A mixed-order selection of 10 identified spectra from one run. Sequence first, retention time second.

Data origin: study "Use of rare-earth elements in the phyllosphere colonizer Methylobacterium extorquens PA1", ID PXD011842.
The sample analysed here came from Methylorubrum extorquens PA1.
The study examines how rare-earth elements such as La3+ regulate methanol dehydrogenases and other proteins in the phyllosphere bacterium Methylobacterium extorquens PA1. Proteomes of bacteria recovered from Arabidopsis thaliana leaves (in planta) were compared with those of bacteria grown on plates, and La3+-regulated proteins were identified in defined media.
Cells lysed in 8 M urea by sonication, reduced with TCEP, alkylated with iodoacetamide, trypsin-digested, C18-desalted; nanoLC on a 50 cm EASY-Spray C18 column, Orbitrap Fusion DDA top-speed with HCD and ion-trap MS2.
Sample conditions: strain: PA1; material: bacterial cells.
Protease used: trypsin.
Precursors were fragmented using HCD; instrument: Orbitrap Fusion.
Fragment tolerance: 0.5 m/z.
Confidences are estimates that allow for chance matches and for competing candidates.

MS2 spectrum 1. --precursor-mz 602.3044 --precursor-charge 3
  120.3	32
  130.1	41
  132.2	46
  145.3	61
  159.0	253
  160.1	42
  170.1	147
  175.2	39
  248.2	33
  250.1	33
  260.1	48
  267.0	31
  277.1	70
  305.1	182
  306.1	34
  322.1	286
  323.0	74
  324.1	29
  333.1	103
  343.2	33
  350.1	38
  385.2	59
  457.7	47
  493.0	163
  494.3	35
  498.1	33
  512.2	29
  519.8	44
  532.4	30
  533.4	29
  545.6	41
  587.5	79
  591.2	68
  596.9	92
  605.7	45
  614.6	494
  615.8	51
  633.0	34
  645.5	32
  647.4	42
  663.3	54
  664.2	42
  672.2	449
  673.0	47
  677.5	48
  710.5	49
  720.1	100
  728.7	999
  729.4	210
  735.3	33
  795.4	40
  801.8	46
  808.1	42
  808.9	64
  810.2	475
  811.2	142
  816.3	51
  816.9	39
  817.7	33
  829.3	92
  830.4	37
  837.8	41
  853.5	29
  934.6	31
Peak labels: 175.2 is y1+; 385.2 is y3+; 493.0 is y7++; 614.6 is y9++; 672.2 is y10++; 728.7 is y11++; 810.2 is y12++; 350.1 is b2+; 333.1 is b2-NH3+; 322.1 is a2+; 159.0 is Imm-W
Top hit: WYLDNEAWWRPIR
How sure: confident, 99%
Close rivals: none
Elution time: 82.2 minutes

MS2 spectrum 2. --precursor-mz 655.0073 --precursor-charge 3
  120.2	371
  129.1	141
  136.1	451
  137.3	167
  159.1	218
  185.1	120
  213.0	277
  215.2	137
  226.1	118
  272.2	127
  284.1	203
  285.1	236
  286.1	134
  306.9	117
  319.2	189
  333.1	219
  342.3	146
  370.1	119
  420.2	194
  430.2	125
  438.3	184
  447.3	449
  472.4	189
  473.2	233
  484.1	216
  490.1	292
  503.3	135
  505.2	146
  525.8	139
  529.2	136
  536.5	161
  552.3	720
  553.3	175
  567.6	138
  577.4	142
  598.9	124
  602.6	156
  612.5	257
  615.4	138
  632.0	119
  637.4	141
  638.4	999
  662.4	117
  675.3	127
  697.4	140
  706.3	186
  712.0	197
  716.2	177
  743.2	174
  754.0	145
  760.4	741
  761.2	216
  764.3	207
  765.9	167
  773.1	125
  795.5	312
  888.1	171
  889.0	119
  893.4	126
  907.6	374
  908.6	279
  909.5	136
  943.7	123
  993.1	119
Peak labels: 333.1 is y2+; 420.2 is y3+; 760.4 is y7+; 907.6 is y8+; 706.3 is y12++; 552.3 is b5+; 764.3 is b7+; 893.4 is b8+; 447.3 is b8++; 529.2 is b9++; 602.6 is b10++; 716.2 is b13++; 129.1 is y1-H2O+; 438.3 is b8-H2O++; 120.2 is Imm-F; 136.1 is Imm-Y; 159.1 is Imm-W; 553.3 is b5+ isotope; 761.2 is y7+ isotope; 908.6 is y8+ isotope
Top hit: GRIPQPDEYFGGILSWK
How sure: confident, 99%
Close rivals: none
Elution time: 83.0 minutes

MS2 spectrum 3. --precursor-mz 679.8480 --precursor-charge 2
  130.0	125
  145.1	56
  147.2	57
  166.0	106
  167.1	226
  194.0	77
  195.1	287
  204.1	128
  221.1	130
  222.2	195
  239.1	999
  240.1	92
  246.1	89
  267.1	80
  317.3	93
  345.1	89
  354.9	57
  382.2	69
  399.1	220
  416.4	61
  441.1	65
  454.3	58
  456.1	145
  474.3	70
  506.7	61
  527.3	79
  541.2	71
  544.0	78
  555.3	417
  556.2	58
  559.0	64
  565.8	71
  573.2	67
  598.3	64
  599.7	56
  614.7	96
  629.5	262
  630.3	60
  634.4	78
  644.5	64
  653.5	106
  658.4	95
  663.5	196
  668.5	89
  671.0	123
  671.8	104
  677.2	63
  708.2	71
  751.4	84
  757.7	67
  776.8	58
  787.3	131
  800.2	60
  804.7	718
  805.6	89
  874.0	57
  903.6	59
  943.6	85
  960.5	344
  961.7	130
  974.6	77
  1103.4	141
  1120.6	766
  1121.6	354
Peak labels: 147.2 is y1+; 246.1 is y2+; 804.7 is y7+; 903.6 is y8+; 960.5 is y9+; 1120.6 is y10+; 629.5 is y11++; 239.1 is b2+; 399.1 is b3+; 456.1 is b4+; 555.3 is b5+; 751.4 is b7+; 506.7 is b9++; 130.0 is y1-NH3+; 943.6 is y9-NH3+; 221.1 is b2-H2O+; 634.4 is b6-H2O+; 527.3 is a5+; 671.0 is prec-H2O++; 556.2 is b5+ isotope; 805.6 is y7+ isotope; 961.7 is y9+ isotope; 1121.6 is y10+ isotope
Top hit: THC[Carbamidomethyl]GVPVFNTVK
How sure: confident, 99%
Close rivals: none
Elution time: 35.8 minutes

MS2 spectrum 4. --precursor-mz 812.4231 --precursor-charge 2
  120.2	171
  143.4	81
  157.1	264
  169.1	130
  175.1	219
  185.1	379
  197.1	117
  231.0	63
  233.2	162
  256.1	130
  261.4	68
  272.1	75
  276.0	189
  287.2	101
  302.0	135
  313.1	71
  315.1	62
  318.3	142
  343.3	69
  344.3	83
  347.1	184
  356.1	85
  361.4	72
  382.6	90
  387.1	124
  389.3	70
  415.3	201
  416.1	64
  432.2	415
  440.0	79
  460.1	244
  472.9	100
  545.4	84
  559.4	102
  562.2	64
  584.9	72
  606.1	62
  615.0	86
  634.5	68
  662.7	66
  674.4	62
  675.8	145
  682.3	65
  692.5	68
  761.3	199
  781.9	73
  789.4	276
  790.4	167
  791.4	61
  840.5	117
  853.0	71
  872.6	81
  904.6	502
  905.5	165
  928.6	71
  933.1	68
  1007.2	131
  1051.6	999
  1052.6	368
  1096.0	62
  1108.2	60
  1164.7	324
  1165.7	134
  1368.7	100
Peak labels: 175.1 is y1+; 387.1 is y3+; 559.4 is y5+; 674.4 is y6+; 789.4 is y7+; 904.6 is y8+; 1051.6 is y9+; 1164.7 is y10+; 1368.7 is y12+; 185.1 is b2+; 256.1 is b3+; 313.1 is b4+; 460.1 is b5+; 432.2 is a5+; 545.4 is a6+; 692.5 is a7+; 157.1 is a2+ or y1-H2O+; 120.2 is Imm-F; 790.4 is y7+ isotope; 905.5 is y8+ isotope; 1052.6 is y9+ isotope; 1165.7 is y10+ isotope
Top hit: ALAGFLFDDDTALVR
How sure: confident, 99%
Close rivals: none
Elution time: 92.6 minutes

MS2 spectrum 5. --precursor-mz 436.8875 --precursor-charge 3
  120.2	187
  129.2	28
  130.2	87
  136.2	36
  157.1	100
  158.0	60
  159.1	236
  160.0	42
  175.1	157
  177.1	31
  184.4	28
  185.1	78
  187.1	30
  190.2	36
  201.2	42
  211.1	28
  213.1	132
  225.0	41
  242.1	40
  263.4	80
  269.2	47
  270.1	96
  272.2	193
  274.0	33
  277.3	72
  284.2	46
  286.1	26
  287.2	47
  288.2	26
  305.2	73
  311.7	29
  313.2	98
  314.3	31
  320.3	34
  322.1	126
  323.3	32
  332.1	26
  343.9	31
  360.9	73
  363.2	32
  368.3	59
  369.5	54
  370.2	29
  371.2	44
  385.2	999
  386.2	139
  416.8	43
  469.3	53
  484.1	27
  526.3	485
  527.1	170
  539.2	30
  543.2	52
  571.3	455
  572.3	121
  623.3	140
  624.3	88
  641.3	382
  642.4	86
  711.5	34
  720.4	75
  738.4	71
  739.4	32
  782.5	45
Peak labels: 175.1 is y1+; 322.1 is y2+; 469.3 is y3+; 526.3 is y4+; 641.3 is y5+; 738.4 is y6+; 270.1 is b2+; 385.2 is b3+; 571.3 is b4+; 157.1 is y1-H2O+; 305.2 is y2-NH3+; 129.2 is a1+; 242.1 is a2+; 120.2 is Imm-F; 159.1 is Imm-W; 386.2 is b3+ isotope; 527.1 is y4+ isotope; 572.3 is b4+ isotope; 642.4 is y5+ isotope; 739.4 is y6+ isotope
Top hit: RIDWPDGFFR
How sure: confident, 99%
Close rivals: none
Elution time: 70.1 minutes

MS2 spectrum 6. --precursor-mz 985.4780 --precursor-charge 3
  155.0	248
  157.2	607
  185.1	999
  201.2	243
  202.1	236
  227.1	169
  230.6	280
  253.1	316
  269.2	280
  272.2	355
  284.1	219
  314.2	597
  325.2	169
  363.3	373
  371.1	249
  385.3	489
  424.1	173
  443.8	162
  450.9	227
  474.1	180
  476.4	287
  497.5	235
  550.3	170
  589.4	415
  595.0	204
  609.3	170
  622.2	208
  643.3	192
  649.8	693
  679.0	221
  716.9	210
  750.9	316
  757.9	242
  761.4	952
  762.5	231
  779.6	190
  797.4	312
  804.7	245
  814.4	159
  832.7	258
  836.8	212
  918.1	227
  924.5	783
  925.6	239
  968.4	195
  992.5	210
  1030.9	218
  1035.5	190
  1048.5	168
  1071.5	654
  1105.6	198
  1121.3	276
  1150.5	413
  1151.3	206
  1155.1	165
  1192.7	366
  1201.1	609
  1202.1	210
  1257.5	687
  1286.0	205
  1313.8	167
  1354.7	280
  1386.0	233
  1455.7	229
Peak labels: 363.3 is y3+; 476.4 is y4+; 589.4 is y5+; 761.4 is y7+; 924.5 is y8+; 1071.5 is y9+; 1354.7 is y12+; 1455.7 is y13+; 968.4 is y17++; 1257.5 is y22++; 1286.0 is y23++; 1386.0 is y25++; 185.1 is b2+; 314.2 is b3+; 385.3 is b4+; 992.5 is a10+; 157.2 is a2+ or y1-H2O+; 762.5 is y7+ isotope; 925.6 is y8+ isotope
Top hit: LAEAGLTSYNHNLDTGPEFYGDIISTR
How sure: confident, 99%
Close rivals: none
Elution time: 77.1 minutes

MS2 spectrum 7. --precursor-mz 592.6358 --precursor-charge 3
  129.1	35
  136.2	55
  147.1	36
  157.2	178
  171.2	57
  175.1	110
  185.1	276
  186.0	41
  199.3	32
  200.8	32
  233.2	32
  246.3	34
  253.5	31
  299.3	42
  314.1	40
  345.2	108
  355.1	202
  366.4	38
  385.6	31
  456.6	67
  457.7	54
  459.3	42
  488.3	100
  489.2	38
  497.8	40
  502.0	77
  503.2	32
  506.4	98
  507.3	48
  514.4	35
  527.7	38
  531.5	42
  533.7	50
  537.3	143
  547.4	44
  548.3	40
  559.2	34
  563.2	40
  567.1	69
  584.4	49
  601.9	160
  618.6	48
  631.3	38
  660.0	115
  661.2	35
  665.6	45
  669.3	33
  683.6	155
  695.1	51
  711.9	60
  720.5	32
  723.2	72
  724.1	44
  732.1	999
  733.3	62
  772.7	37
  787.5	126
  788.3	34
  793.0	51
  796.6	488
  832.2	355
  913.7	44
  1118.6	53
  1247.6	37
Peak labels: 175.1 is y1+; 345.2 is y3+; 547.4 is y5+; 502.0 is y9++; 537.3 is y10++; 601.9 is y11++; 683.6 is y12++; 732.1 is y13++; 488.3 is y13+++; 796.6 is y14++; 832.2 is y15++; 185.1 is b2+; 314.1 is b3+; 787.5 is y14-H2O++; 157.2 is a2+ or y1-H2O+; 136.2 is Imm-Y
Top hit: LAEPYEALRDASDAVR
How sure: confident, 99%
Close rivals: none
Elution time: 61.4 minutes

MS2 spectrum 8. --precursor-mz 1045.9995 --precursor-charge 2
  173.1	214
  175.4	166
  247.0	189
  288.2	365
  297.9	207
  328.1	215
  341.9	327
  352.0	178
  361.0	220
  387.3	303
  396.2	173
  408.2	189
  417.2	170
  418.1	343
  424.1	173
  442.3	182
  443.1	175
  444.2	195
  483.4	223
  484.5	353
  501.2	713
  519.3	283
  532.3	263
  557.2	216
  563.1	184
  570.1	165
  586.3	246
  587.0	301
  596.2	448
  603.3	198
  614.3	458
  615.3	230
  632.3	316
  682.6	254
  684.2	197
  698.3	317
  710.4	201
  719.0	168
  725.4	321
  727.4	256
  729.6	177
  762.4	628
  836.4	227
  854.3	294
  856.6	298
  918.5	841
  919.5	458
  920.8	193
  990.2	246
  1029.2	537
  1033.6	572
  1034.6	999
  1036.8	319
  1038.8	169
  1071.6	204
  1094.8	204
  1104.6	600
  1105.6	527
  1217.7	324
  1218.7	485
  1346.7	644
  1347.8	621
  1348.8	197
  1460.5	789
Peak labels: 288.2 is y2+; 417.2 is y3+; 532.3 is y4+; 762.4 is y6+; 918.5 is y8+; 173.1 is b2+; 418.1 is b5+; 519.3 is b6+; 632.3 is b7+; 501.2 is b6-H2O+; 614.3 is b7-H2O+; 1036.8 is prec-H2O++; 615.3 is b7-H2O+ isotope; 919.5 is y8+ isotope
Top hit: GDGGMTLVELAEGVTEDEIR
How sure: confident, 99%
Close rivals: none
Elution time: 99.2 minutes

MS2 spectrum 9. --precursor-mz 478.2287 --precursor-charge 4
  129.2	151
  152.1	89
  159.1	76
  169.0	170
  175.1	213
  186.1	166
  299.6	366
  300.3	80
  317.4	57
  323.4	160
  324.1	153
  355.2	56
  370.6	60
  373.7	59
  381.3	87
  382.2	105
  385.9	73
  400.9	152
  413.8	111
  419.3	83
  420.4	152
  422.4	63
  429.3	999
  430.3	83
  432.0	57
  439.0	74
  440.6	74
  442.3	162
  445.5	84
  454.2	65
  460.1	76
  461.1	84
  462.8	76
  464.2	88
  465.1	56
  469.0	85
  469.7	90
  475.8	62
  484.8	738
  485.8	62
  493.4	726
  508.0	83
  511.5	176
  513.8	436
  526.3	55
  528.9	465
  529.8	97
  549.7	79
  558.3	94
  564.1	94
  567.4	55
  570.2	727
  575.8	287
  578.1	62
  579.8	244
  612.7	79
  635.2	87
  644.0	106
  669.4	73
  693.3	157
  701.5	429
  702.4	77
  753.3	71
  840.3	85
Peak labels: 175.1 is y1+; 442.3 is y4+; 299.6 is y5++; 400.9 is y7++; 429.3 is y8++; 493.4 is y9++; 528.9 is y10++; 644.0 is y12++; 701.5 is y13++; 513.8 is y14+++; 575.8 is y15+++; 186.1 is b2+; 753.3 is b6+; 169.0 is b2-NH3+; 355.2 is b3-NH3+; 454.2 is b8-H2O++; 159.1 is Imm-W
Top hit: GQWHDETAQGSDRPVAR
How sure: confident, 99%
Close rivals: none
Elution time: 18.0 minutes

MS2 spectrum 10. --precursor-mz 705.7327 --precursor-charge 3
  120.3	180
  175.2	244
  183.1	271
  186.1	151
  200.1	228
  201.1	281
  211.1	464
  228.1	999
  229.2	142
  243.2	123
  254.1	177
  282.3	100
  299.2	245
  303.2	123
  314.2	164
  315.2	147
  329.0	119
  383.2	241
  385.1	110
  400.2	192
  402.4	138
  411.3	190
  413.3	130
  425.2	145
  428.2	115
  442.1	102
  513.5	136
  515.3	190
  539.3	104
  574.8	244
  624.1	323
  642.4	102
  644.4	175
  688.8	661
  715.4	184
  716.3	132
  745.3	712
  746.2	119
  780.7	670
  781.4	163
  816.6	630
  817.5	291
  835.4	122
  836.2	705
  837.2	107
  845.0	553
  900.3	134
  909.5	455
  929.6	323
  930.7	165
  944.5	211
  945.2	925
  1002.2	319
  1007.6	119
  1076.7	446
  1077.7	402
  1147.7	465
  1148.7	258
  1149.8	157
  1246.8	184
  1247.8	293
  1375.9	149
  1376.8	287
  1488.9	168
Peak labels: 175.2 is y1+; 303.2 is y2+; 402.4 is y3+; 515.3 is y4+; 644.4 is y5+; 715.4 is y6+; 816.6 is y7+; 929.6 is y8+; 1076.7 is y9+; 1147.7 is y10+; 574.8 is y10++; 1246.8 is y11+; 624.1 is y11++; 1375.9 is y12+; 688.8 is y12++; 1488.9 is y13+; 745.3 is y13++; 780.7 is y14++; 909.5 is y16++; 944.5 is y17++; 228.1 is b2+; 299.2 is b3+; 428.2 is b4+; 282.3 is b3-NH3+; 200.1 is a2+; 539.3 is b5-NH3+ or y9++; 817.5 is y7+ isotope; 930.7 is y8+ isotope; 1148.7 is y10+ isotope
Top hit: LNAEQALEVAFLTAELVKR
How sure: confident, 99%
Close rivals: none
Elution time: 104.4 minutes